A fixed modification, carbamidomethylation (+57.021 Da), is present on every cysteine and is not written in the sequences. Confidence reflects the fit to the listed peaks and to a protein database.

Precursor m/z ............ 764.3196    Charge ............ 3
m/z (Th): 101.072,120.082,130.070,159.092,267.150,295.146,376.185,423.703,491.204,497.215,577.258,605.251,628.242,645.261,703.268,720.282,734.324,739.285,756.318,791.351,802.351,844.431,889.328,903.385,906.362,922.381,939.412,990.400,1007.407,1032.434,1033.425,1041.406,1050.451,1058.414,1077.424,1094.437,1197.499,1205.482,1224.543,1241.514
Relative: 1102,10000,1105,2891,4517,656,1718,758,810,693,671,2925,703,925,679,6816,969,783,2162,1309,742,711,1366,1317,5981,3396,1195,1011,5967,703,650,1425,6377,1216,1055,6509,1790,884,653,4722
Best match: FFTSHNGMQFSTWDNDNDK
Match confidence: firm
PTMs: none | Formula: C100H135N27O34S | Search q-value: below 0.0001 | Protein: Fibrinogen gamma chain (FGG, P02679) | Protein's organism: Homo sapiens | Order taken from the database: T3-N6, N17-K19
Interpreted peaks:
120.08: imm. F
720.28: y6
1094.44: y9
1050.45: b9
906.36: y7
1007.41: y8
1241.51: y10
267.15: a2
922.38: b8
605.25: y5
159.09: imm. W
1197.50: b10
376.19: y3
889.33: y7-NH3
791.35: b7
101.07: imm. Q
1077.42: y9-NH3
990.40: y17-NH3^2
734.32: b6
491.20: y4
1032.43: b9-H2O
295.15: b2
1033.43: b9-NH3

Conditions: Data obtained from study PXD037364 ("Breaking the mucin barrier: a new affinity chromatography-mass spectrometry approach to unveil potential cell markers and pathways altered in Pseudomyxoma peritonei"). Species listed for the study: Homo sapiens and Trypanosoma cruzi cruzi. Protease for the digest: trypsin. Which instrument? TripleTOF 6600.